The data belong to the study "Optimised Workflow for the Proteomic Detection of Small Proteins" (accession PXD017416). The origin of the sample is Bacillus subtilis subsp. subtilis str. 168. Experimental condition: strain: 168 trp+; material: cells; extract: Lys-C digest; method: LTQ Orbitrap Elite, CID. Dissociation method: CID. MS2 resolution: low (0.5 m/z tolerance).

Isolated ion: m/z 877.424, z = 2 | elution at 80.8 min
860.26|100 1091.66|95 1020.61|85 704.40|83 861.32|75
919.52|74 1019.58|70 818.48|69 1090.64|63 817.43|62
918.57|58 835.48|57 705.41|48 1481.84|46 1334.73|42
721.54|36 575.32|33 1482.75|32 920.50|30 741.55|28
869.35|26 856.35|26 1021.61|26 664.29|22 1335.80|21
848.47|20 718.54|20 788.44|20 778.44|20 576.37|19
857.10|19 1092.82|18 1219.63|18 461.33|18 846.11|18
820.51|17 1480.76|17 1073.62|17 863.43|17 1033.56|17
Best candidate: LC[Carbamidomethyl]FNEATTLENSNLK [almost certain, 99%]
Mods: carbamidomethylation on C2; Chemical formula: C74H120N20O27S; Calculated monoisotopic mass: 1752.8352 Da; Intensity explained: 33%; Cleavages seen: 9 of 14; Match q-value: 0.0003; Taxon: Bacillus subtilis
Fragment annotation: y6 = 704.40 | y9 = 1019.58 | y10 = 1090.64 | y7 = 817.43 | y8 = 918.57 | y6 M+1 = 705.41 | y5 = 575.32 | b5 = 664.29 | y11 = 1219.63 | y4 = 461.33 | y13 = 1480.76 | y10-NH3 = 1073.62 | b9-NH3 = 1033.56